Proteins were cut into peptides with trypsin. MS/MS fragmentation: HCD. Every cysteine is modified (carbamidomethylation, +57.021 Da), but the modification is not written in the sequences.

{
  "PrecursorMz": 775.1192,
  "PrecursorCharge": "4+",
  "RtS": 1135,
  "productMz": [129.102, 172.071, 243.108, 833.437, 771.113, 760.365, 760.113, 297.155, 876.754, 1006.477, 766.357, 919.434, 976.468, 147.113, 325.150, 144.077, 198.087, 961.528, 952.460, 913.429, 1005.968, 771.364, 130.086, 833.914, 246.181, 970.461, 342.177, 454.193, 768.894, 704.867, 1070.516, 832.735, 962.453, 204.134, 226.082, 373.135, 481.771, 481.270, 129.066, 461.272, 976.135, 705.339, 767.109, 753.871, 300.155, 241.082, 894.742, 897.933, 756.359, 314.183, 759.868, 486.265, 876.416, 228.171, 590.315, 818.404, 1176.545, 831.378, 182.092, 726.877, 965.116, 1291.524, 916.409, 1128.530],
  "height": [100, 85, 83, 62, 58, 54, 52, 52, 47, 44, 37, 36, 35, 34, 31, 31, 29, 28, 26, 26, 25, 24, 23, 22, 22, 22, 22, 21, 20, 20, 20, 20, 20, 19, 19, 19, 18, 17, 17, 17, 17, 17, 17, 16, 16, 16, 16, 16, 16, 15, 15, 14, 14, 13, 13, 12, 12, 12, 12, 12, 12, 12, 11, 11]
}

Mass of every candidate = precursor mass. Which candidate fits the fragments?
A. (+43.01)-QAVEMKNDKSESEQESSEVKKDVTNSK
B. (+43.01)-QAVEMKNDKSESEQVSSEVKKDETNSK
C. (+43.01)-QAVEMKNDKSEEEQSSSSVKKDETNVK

Select C ((+43.01)-QAVEMKNDKSEEEQSSSSVKKDETNVK). Matches (b and y ions) = 12 for A, 12 for B and 22 for C.

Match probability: 99%
Interpreted peaks:
- y1-18, 129.102
- y1-17, 130.086
- a1, 144.077
- y1, 147.113
- b1, 172.071
- b2-17, 226.082
- y2-18, 228.171
- b2, 243.108
- y2, 246.181
- internal AVE, 300.155
- a3, 314.183
- b3-17, 325.150
- b3, 342.177
- b4-17, 454.193
- y4, 461.272
- y8^2, 481.270
- y8^2 isotope, 481.771
- internal KNDK, 486.265
- y5, 590.315
- y13^2, 704.867
- y6, 705.339
- y14^2, 768.894
- y22^3, 832.735
- y7, 833.437
- y23^3, 876.416
- y16^2, 897.933
- b24^3, 913.429
- y24^3, 919.434
- y25^3, 952.460
- y8, 961.528
- y17^2, 962.453
- y26^3, 976.135
- y26^3 isotope, 976.468
- y18^2, 1005.968
- y18^2 isotope, 1006.477